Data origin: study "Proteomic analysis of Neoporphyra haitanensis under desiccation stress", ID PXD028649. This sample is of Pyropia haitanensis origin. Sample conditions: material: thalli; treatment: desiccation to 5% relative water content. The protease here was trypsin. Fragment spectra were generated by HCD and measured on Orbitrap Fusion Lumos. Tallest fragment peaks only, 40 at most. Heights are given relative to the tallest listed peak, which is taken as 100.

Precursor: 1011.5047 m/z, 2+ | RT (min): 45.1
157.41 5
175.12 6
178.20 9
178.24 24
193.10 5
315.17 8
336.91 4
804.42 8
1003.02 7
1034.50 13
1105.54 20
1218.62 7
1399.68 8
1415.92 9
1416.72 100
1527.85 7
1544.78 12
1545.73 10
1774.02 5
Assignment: SAVGYQPTLATEMGALQER - 90%
Mass error: +3.0 ppm
Intensity explained: 62%
Bond coverage: 7 of 18
Peptide ends: one end was not made by the enzyme
Residues whose order the peaks leave open: S1-G4, P7-L9, T11-E12, M13-E18
Annotation: 175.12 is y1 +R, 1034.50 is y9, 1105.54 is y10 +A, 1416.72 is y13 +PTL, 1544.78 is y14 +Q, 315.17 is b4, 1218.62 is b12